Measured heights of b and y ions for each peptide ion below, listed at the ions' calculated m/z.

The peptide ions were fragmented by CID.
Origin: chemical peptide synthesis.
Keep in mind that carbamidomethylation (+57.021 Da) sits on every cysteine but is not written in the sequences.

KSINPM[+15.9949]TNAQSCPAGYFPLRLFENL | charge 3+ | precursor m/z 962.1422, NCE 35
329.22	2	b3
375.19	4	y3
443.26	7	b4
487.24	3	b9^2
501.29	7	y8^2
522.26	6	y4
551.27	8	b10^2
574.83	6	y9^2
594.79	6	b11^2
635.34	4	y5
656.36	4	y10^2
674.80	10	b12^2
684.87	2	y11^2
687.35	5	b6
723.33	3	b13^2
758.85	21	b14^2
768.91	27	y13^2
787.36	17	b15^2
788.40	14	b7
791.44	18	y6
848.93	20	y14^2
868.89	66	b16^2
892.45	10	y15^2
902.44	12	b8
904.53	6	y7
942.42	86	b17^2
973.48	8	b9
990.95	2	b18^2
991.99	5	y17^2
1001.58	100	y8
1047.49	20	b19^2
1049.01	9	y18^2
1099.54	8	y19^2
1101.54	15	b10
1125.54	37	b20^2
1148.65	55	y9
1173.06	2	y20^2
1182.09	58	b21^2
1188.57	10	b11
1221.58	37	y21^2
1255.62	86	b22^2
1278.60	16	y22^2
1311.71	17	y10
1320.14	89	b23^2
1335.15	1	y23^2
1348.60	27	b12
1368.73	22	y11
1377.16	2	b24^2
1378.66	12	y24^2
1439.77	2	y12
1516.69	3	b14
1536.82	21	y13
1573.71	2	b15
1696.85	3	y14
1736.77	2	b16
1783.88	1	y15
1883.84	2	b17

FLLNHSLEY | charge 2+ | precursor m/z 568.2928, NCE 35
182.08	27	y1
261.16	16	b2
311.12	8	y2
374.24	2	b3
413.23	2	b7^2
424.21	1	y3
438.22	2	y7^2
477.76	66	b8^2
494.76	1	y8^2
511.24	2	y4
625.35	5	b5
648.30	3	y5
712.38	5	b6
762.34	11	y6
825.46	48	b7
875.43	39	y7
954.50	100	b8
988.51	1	y8

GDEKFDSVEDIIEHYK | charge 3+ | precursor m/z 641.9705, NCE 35
302.10	1	b3
310.18	15	y2
345.18	4	y5^2
390.16	3	b7^2
401.73	15	y6^2
430.19	7	b4
439.70	3	b8^2
447.24	15	y3
459.24	15	y7^2
504.22	5	b9^2
523.76	18	y8^2
561.73	26	b10^2
573.30	9	y9^2
576.28	50	y4
577.26	22	b5
616.81	19	y10^2
618.27	9	b11^2
674.33	14	y11^2
689.36	100	y5
692.29	14	b6
739.34	5	b13^2
747.86	47	y12^2
779.32	23	b7
802.45	20	y6
807.87	31	b14^2
811.91	20	y13^2
876.43	11	y14^2
878.39	32	b8
889.40	23	b15^2
917.47	39	y7
1007.43	12	b9
1046.52	22	y8
1122.46	35	b10
1235.54	8	b11
1477.67	1	b13